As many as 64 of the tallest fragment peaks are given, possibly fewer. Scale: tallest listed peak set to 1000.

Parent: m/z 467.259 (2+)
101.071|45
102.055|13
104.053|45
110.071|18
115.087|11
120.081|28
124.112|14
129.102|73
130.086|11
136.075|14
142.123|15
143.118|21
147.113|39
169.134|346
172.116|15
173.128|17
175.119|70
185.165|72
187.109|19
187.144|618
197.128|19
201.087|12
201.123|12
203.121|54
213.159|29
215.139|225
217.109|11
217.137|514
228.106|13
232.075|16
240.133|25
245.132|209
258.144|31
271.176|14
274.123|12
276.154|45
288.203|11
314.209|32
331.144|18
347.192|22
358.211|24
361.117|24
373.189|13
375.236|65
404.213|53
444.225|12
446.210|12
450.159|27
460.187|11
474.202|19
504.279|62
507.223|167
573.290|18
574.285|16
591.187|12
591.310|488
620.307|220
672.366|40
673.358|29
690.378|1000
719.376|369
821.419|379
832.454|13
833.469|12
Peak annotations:
  147.113 y1
  276.154 y2
  347.192 y3
  404.213 y4
  507.223 y5
  620.307 y6
  719.376 y7
  832.454 y8
  215.139 b2
  314.209 b3
  129.102 y1-H2O
  130.086 y1-NH3
  258.144 y2-H2O
  197.128 b2-H2O
  187.144 a2
  232.075 int CGA
  274.123 int ICG
  361.117 int CGAE
  373.189 int VICG
  102.055 E immonium
Plausible peptides:
1. TLVICGAEK | high
PTMs: none
Elemental formula: C40H72N10O13S
Cleavages seen: 8 of 8
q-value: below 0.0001
Source protein: Superoxide dismutase (Amuc_1592, B2ULM5)
Location: 150-158
Protein's organism: Akkermansia muciniphila
Neutral mass: 932.503 Da
Residues the ladder does not order: none

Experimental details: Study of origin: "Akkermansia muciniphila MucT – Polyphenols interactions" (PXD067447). Sample: Akkermansia muciniphila ATCC BAA-835. Conditions of this sample: strain: MucT (ATCC BAA-835); material: cells; medium: basal medium; treatment: vehicle control; time: 12 h. Peptides were produced with trypsin as the protease. Mass spectrometer: Orbitrap Exploris 480. Fragmentation method: HCD.